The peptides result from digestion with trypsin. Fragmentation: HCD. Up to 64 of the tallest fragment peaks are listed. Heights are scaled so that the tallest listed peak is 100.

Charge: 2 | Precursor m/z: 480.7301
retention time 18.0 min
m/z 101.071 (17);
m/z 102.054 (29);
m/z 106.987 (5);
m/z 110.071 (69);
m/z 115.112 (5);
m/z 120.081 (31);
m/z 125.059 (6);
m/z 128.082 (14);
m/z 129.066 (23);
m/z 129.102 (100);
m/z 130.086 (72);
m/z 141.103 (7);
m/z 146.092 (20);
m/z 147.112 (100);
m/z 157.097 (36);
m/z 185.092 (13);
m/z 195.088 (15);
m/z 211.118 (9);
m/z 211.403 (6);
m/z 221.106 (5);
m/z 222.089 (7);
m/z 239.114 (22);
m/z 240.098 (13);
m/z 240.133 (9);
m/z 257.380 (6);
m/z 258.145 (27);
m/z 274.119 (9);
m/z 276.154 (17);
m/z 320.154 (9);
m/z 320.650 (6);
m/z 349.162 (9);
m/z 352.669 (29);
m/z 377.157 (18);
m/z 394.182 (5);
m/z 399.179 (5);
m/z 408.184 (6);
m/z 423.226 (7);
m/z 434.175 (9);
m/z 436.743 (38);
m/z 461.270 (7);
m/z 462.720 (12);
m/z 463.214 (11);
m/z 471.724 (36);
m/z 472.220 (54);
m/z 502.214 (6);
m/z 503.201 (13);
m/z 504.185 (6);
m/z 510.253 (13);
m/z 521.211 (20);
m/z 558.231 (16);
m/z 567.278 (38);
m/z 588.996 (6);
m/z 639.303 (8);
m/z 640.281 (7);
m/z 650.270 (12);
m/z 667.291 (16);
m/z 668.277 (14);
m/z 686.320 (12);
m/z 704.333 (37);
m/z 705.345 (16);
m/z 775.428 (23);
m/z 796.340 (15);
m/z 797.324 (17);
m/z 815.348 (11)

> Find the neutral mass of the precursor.
959.446 Da; that is (m/z − 1.00728) times 2.

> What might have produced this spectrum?
1. QQHGSFEK, 99%

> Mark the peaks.
a1 at 101.071, imm(E) at 102.054, imm(H) at 110.071, imm(F) at 120.081, y1-H2O at 129.102, y1-NH3 at 130.086, y1 at 147.112, HG internal at 195.088, b2-H2O at 239.114, b2-NH3 at 240.098, y2-H2O at 258.145, y2 at 276.154, y6 2+ at 352.669, b3-NH3 at 377.157, b3 at 394.182, y7-NH3 2+ at 408.184, y3 at 423.226, b4-NH3 at 434.175, prec-H2O 2+ at 471.724, prec-NH3 2+ at 472.220, y4 at 510.253, b5-NH3 at 521.211, y5 at 567.278, b6-H2O at 667.291, b6-NH3 at 668.277, y6-H2O at 686.320, y6 at 704.333, b7-H2O at 796.340, b7-NH3 at 797.324